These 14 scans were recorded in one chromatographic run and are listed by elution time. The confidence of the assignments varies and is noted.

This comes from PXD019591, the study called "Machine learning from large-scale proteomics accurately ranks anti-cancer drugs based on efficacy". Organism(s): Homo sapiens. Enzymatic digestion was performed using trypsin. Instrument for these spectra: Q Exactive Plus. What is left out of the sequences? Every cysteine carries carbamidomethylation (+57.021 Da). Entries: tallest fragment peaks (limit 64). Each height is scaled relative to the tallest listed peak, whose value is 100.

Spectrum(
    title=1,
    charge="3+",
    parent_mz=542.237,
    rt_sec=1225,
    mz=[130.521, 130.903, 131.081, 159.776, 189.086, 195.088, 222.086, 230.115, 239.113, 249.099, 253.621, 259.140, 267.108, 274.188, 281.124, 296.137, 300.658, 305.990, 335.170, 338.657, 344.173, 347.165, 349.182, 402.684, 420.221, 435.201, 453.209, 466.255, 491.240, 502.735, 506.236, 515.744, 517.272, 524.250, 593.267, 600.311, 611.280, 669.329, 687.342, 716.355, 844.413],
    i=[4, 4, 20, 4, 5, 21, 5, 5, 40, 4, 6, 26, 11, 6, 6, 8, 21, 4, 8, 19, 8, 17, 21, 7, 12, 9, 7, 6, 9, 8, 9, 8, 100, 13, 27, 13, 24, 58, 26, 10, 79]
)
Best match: HEVSASTQST[Phospho]PASSR
Reliability: near certain
Explained peaks: y3 = 349.182; y4 = 420.221; y5 = 517.272; y5++ = 259.140; b2 = 267.108; b4 = 453.209; b5 = 524.250; b6 = 611.280; y6-H3PO4 = 600.311; y6-H3PO4++ = 300.658; y7-H3PO4 = 687.342; y7-H3PO4++ = 344.173; b2-H2O = 249.099; b4-H2O = 435.201; b5-H2O = 506.236; b5-H2O++ = 253.621; b6-H2O = 593.267; a2 = 239.113; int ST = 189.086; int TQ = 230.115

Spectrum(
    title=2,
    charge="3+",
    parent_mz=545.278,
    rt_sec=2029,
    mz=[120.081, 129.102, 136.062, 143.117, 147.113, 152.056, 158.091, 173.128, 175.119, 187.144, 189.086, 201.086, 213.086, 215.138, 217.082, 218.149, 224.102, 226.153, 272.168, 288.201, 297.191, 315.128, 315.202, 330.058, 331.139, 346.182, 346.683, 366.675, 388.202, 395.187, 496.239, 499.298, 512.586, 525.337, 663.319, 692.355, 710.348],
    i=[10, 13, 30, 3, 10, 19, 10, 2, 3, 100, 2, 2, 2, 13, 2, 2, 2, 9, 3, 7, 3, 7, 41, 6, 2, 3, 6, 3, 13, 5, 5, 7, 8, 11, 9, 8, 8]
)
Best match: TLNAETPKSS[Phospho]PLPAK
Reliability: toss-up
Alternative assignments: TLNAET[Phospho]PKSSPLPAK (long shot); TLNAETPKS[Phospho]SPLPAK (long shot)
The fragments leave the site open.
Explained peaks under the best match: y1 = 147.113; y2 = 218.149; y3 = 315.202; y5 = 525.337; y13++ = 710.348; b2 = 215.138; y1-H2O = 129.102; y3-H2O = 297.191; a2 = 187.144; int AE = 201.086; int PK = 226.153; int NAE = 315.128

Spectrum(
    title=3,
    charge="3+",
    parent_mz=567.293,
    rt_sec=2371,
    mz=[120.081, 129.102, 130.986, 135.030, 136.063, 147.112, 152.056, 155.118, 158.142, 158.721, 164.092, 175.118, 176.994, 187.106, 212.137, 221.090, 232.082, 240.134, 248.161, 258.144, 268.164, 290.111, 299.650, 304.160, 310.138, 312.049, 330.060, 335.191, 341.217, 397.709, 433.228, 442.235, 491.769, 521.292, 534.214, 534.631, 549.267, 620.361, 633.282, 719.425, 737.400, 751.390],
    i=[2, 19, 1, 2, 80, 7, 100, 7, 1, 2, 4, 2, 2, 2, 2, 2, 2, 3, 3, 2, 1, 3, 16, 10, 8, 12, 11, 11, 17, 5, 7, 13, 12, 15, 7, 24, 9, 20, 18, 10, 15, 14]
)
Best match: KS[Phospho]REDLTAVVSVSTK
Reliability: likely
Alternative assignments: KSREDLT[Phospho]AVVSVSTK (long shot)
The fragments leave the site open.
Explained peaks under the best match: y1 = 147.112; y2 = 248.161; y3 = 335.191; y5 = 521.292; y6 = 620.361; y7 = 719.425; y1-H2O = 129.102; y14-H3PO4++ = 737.400; b5-H3PO4++ = 299.650; b8-H3PO4++ = 442.235; b9-H3PO4++ = 491.769; parent-H3PO4+++ = 534.631

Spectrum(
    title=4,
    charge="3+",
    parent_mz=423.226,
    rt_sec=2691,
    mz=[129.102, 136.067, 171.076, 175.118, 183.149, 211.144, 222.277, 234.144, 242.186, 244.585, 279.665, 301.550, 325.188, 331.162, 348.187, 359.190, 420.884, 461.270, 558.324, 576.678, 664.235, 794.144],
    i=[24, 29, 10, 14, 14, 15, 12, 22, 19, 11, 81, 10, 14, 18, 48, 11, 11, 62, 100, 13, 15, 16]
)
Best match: KLSLTS[Phospho]PLNSK
Reliability: toss-up
Alternative assignments: KLS[Phospho]LTSPLNSK (long shot); KLSLT[Phospho]SPLNSK (long shot)
The fragments leave the site open.
Explained peaks under the best match: y2 = 234.144; y3 = 348.187; y4 = 461.270; y5 = 558.324; y5++ = 279.665; b2 = 242.186; y1-H2O = 129.102; y3-NH3 = 331.162; int PL-CO = 183.149; int PL = 211.144; int PLN = 325.188

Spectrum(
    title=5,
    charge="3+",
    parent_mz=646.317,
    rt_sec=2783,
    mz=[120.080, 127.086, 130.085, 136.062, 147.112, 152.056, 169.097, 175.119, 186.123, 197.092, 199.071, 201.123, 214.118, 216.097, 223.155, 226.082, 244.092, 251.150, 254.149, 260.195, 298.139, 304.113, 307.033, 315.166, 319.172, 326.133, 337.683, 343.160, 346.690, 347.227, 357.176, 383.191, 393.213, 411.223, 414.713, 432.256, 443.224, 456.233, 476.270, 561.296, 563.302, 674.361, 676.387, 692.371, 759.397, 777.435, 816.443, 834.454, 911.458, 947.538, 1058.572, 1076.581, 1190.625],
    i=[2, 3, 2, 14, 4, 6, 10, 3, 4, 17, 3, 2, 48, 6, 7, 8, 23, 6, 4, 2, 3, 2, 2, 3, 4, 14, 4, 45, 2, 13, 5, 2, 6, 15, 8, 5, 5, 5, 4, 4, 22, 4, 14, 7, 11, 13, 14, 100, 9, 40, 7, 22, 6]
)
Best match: HIISATSLSTS[Phospho]PTELGSR
Reliability: likely
Alternative assignments: HIISATS[Phospho]LSTSPTELGSR (long shot); HIIS[Phospho]ATSLSTSPTELGSR (long shot)
The fragments leave the site open.
Explained peaks under the best match: y1 = 175.119; y3 = 319.172; y4 = 432.256; y5 = 561.296; y7 = 759.397; b2 = 251.150; y8-H3PO4++ = 414.713; b7-H2O = 692.371; b7-H2O++ = 346.690; a2 = 223.155

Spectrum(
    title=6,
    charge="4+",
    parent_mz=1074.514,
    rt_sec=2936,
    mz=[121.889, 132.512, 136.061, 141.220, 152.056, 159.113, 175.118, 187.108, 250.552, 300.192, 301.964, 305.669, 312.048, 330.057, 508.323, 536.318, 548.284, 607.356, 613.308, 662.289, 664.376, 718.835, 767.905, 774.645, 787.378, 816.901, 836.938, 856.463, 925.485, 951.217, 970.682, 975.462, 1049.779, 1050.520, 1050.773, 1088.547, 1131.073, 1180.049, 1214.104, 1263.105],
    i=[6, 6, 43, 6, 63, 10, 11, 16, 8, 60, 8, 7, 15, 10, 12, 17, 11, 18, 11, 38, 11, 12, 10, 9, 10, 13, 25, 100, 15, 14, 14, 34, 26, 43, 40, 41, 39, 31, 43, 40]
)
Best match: SVLVHAGSQGQSSALLHPS[Phospho]PTNQQASPVIHYS[Phospho]PTNQQLR
Reliability: likely
Alternative assignments: SVLVHAGSQGQSSALLHPSPTNQQAS[Phospho]PVIHYS[Phospho]PTNQQLR (long shot)
The fragments leave the site open.
Explained peaks under the best match: y1 = 175.118; y7 = 856.463; y10++ = 662.289; y11++ = 718.835; y13++ = 816.901; y20++ = 1180.049; b2 = 187.108; b3 = 300.192; b5 = 536.318; b6 = 607.356; b7 = 664.376; b17++ = 836.938; y8-H3PO4 = 925.485; y9-H3PO4 = 1088.547; y10-H3PO4++ = 613.308; y13-H3PO4++ = 767.905; y20-H3PO4++ = 1131.073; y22-H3PO4++ = 1263.105; a2 = 159.113; a5 = 508.323

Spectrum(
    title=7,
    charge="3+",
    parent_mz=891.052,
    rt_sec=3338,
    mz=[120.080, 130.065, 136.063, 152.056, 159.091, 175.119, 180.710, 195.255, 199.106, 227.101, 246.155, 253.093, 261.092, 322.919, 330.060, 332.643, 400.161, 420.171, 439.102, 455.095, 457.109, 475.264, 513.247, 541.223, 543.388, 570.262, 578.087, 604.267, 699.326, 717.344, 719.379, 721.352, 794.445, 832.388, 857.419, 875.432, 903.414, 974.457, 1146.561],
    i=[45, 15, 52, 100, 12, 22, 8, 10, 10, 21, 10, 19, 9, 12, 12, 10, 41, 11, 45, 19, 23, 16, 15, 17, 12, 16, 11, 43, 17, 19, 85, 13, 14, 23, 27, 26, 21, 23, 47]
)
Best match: DHFLGPQESFPEENASS[Phospho]PFTQAR
Reliability: likely
Alternative assignments: DHFLGPQESFPEENAS[Phospho]SPFTQAR (long shot)
The fragments leave the site open.
Explained peaks under the best match: y1 = 175.119; y2 = 246.155; y4 = 475.264; y6 = 719.379; b2 = 253.093; b3 = 400.161; b4 = 513.247; b5 = 570.262; y8-H3PO4 = 875.432; int PEENA = 541.223; F immonium = 120.080

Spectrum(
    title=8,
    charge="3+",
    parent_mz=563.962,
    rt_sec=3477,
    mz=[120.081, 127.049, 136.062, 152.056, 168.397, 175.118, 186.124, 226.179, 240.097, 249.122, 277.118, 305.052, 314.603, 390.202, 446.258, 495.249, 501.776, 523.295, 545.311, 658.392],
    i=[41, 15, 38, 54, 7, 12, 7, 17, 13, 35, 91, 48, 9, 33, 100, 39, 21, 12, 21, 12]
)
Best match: FELLPTPPLS[Phospho]PSRR
Reliability: likely
Alternative assignments: FELLPTPPLSPS[Phospho]RR (long shot)
The fragments leave the site open.
Explained peaks under the best match: y1 = 175.118; y8++ = 495.249; b2 = 277.118; b3 = 390.202; y8-H3PO4++ = 446.258; y10-H3PO4++ = 545.311; y12-H3PO4++ = 658.392; a2 = 249.122; F immonium = 120.081

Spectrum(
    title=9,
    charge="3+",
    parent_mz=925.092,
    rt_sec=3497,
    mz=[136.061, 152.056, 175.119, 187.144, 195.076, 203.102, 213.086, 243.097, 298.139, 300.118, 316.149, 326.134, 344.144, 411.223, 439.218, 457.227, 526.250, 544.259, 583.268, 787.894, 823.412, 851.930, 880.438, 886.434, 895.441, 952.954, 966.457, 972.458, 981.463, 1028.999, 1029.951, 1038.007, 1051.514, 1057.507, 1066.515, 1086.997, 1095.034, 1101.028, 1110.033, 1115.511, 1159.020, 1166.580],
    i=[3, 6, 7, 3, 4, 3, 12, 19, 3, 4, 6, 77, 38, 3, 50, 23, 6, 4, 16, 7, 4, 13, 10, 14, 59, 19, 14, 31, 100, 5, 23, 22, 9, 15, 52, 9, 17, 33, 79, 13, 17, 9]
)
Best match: [Acetyl]-AETLSGLGDSGAAGAAALSSASS[Phospho]ETGTRR
Reliability: long shot
Alternative assignments: [Acetyl]-AETLSGLGDSGAAGAAALSSAS[Phospho]SETGTRR (long shot); [Acetyl]-AETLSGLGDSGAAGAAALS[Phospho]SASSETGTRR (long shot); [Acetyl]-AETLSGLGDSGAAGAAALSS[Phospho]ASSETGTRR (long shot)
The fragments leave the site open.
Explained peaks under the best match: y1 = 175.119; y23++ = 1086.997; y24++ = 1115.511; y25++ = 1159.020; b2 = 243.097; b3 = 344.144; b4 = 457.227; b5 = 544.259; y17-H3PO4++ = 787.894; y18-H3PO4++ = 823.412; y19-H3PO4++ = 851.930; y20-H3PO4++ = 895.441; y21-H3PO4++ = 952.954; y22-H3PO4++ = 981.463; y23-H3PO4++ = 1038.007; y24-H3PO4++ = 1066.515; y25-H3PO4++ = 1110.033; y26-H3PO4++ = 1166.580; b3-H2O = 326.134; b4-H2O = 439.218; b5-H2O = 526.250; b6-H2O = 583.268; a3 = 316.149

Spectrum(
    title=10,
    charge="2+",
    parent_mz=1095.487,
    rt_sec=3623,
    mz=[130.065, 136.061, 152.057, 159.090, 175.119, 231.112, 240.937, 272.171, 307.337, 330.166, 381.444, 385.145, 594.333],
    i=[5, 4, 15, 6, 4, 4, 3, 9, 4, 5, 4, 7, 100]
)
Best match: EWSLESS[Phospho]PAQNWTPPQPR
Reliability: long shot
Alternative assignments: EWSLESSPAQNWT[Phospho]PPQPR (long shot); EWSLES[Phospho]SPAQNWTPPQPR (long shot)
The fragments leave the site open.
Explained peaks under the best match: y1 = 175.119; y2 = 272.171; y5 = 594.333; b3-H2O = 385.145; int SLE = 330.166; W immonium = 159.090

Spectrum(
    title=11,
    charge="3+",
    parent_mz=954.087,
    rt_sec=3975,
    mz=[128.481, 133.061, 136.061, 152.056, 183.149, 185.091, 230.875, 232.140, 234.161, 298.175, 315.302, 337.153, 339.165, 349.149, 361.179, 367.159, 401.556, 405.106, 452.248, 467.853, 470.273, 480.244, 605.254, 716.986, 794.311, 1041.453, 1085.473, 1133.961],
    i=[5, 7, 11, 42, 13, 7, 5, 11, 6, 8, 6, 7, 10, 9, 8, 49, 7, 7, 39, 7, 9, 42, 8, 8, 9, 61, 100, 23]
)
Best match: [Gln->pyro-Glu]-QASPLIS[Phospho]PLLNDQACPRTDDEDEGR
Reliability: toss-up
Alternative assignments: [Gln->pyro-Glu]-QASPLISPLLNDQACPRT[Phospho]DDEDEGR (long shot)
The fragments leave the site open.
Explained peaks under the best match: y2 = 232.140; y3 = 361.179; y5 = 605.254; b4 = 367.159; b5 = 480.244; y19-H3PO4++ = 1085.473; b4-H2O = 349.149; a4 = 339.165; a5 = 452.248; int SP = 185.091; int SPL = 298.175

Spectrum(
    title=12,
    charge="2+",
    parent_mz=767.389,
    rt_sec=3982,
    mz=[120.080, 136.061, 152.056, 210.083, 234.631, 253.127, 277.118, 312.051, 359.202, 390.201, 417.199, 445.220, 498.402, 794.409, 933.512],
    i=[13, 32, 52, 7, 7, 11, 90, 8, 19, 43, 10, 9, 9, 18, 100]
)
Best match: FELLPTPPLS[Phospho]PSR
Reliability: likely
Alternative assignments: FELLPT[Phospho]PPLSPSR (long shot)
The fragments leave the site open.
Explained peaks under the best match: y3 = 359.202; y7++ = 417.199; b2 = 277.118; b3 = 390.201; y9-H3PO4 = 933.512; F immonium = 120.080

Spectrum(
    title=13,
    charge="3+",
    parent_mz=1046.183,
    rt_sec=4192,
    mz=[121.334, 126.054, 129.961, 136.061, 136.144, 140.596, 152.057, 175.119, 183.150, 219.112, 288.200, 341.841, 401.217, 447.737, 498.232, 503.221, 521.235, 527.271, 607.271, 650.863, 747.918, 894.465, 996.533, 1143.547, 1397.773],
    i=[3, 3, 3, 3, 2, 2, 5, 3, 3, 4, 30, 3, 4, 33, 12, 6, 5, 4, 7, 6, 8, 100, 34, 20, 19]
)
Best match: ASGSFAPISQTPPSFS[Phospho]PPPPLVPPAPEDLR
Reliability: likely
Alternative assignments: ASGSFAPISQTPPS[Phospho]FSPPPPLVPPAPEDLR (long shot)
The fragments leave the site open.
Explained peaks under the best match: y1 = 175.119; y2 = 288.200; y8 = 894.465; y8++ = 447.737; y12++ = 650.863; y13 = 1397.773; y14++ = 747.918; b6 = 521.235; y19-H3PO4++ = 996.533; b6-H2O = 503.221; int FA = 219.112; int PPAPED = 607.271

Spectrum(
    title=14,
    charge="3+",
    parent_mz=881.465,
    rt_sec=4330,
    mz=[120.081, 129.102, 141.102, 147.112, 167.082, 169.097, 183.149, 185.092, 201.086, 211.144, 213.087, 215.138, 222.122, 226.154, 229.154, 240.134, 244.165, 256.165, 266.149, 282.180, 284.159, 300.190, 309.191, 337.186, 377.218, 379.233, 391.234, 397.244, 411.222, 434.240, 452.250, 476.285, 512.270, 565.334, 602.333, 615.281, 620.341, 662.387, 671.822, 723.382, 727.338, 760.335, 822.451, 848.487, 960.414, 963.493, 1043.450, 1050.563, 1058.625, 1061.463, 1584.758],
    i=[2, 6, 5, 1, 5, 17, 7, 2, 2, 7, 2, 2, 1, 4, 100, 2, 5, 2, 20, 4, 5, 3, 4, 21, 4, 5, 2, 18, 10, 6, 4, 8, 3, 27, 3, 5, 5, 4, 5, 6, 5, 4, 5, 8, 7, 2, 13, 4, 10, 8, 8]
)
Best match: KPS[Phospho]PAQAAETPALELPLPSVPAPAPL
Reliability: very likely
Explained peaks: y2 = 229.154; y3 = 300.190; y4 = 397.244; y6 = 565.334; y9 = 848.487; y11 = 1058.625; b2 = 226.154; b7 = 760.335; b9 = 960.414; b10 = 1061.463; b12++ = 615.281; b13++ = 671.822; b15 = 1584.758; y2-H2O = 211.144; y3-H2O = 282.180; y4-H2O = 379.233; b10-H3PO4 = 963.493; b10-H2O = 1043.450; b14-H2O++ = 727.338; int PA-CO = 141.102; int PS-H2O = 167.082; int PA = 169.097; int PS = 185.092; int AE = 201.086; int APA = 240.134; int PAP = 266.149; int PSV = 284.159; int PAPA = 337.186; int PALE = 411.222; int PAPAP = 434.240; int PSVPA = 452.250